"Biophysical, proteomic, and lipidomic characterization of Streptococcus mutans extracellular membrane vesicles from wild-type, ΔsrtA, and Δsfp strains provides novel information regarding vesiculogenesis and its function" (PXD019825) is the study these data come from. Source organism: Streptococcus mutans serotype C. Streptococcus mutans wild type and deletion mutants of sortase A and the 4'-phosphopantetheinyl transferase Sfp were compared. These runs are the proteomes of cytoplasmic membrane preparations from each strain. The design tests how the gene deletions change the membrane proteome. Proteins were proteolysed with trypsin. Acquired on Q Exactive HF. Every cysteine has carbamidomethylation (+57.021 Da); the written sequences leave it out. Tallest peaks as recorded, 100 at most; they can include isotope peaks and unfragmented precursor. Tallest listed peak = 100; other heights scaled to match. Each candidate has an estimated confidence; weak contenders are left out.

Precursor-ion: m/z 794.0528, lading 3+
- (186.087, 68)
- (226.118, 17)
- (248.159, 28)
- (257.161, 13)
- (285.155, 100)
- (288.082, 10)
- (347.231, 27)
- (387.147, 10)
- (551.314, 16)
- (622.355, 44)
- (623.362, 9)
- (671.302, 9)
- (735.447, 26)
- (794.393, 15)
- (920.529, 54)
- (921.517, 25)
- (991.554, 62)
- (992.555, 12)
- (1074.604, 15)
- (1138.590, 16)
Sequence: NAVVDGDVDNGSVM(+15.99)AGQIAGFVTK
Match confidence: high, 90%
Mods: oxidation on M14 | Elemental formula: C100H162N28O37S | Theoretical neutral mass: 2379.1376 Da | Precursor error: -0.4 ppm | Share of listed intensity explained: 86% | Bond coverage: 11 of 23 | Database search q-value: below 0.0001 | Source protein: Probable nitronate monooxygenase (fabK, A0AAX1K2D7) | Location: 267-290 | Observed mass: 2379.137 Da | Residues whose order the peaks leave open: N1-A2, V4-D7, V8-V13, G16-Q17, G20-F21, T23-K24
Peak annotations:
b2: 186.087
y2: 248.159
a3: 257.161
b3: 285.155
int. DGD: 288.082
y3: 347.231
y5: 551.314
y6: 622.355
y6 iso1: 623.362
b7: 671.302
y7: 735.447
y9: 920.529
y10: 991.554
y10 iso1: 992.555
y11: 1138.590